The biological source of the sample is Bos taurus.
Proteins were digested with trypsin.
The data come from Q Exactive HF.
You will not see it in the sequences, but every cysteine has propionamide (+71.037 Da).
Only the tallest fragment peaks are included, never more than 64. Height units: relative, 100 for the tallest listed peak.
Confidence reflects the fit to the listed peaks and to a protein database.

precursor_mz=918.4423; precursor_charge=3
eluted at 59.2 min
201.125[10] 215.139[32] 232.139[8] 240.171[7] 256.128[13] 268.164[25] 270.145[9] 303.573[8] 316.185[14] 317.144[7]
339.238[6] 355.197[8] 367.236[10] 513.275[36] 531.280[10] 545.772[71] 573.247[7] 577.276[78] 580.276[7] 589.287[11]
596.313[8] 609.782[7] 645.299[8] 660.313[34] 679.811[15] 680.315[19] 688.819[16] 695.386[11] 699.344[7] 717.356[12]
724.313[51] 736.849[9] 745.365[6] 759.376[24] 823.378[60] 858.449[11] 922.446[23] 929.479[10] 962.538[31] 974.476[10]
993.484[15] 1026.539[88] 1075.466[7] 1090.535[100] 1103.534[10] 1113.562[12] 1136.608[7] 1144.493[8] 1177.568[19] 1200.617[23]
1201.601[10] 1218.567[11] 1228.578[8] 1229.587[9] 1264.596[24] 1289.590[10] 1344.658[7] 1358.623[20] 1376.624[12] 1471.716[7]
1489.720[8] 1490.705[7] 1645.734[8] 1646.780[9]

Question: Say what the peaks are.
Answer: 201.125: internal SL | 215.139: b2 | 232.139: y2 | 256.128: internal SPA | 268.164: internal PAV | 316.185: b3 | 317.144: internal TSQ | 355.197: internal SPAV | 367.236: internal PAVV | 513.275: y5-CH4SO | 531.280: b5 | 545.772: y10++ | 577.276: y5 | 580.276: y11-H2O++ | 589.287: y11++ | 609.782: b10++ | 645.299: b11++ | 660.313: y6-CH4SO | 679.811: b12-H2O++ | 680.315: b12-NH3++ | 688.819: b12++ | 699.344: b6-H2O | 717.356: b6 | 724.313: y6 | 736.849: b13-NH3++ | 745.365: b13++ | 759.376: y15-H2O++ | 823.378: y7 | 858.449: y8-CH4SO | 922.446: y8 | 929.479: y9-CH4SO | 993.484: y9 | 1026.539: y10-CH4SO | 1090.535: y10 | 1103.534: b9 | 1113.562: y11-CH4SO | 1177.568: y11 | 1218.567: b10 | 1264.596: y12 | 1289.590: b11 | 1358.623: b12-H2O | 1376.624: b12 | 1471.716: b13-H2O | 1489.720: b13

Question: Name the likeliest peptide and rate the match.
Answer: TITSQWKEEDASLSSPAVVM[+15.9949]PTM[+15.9949]GR - 99%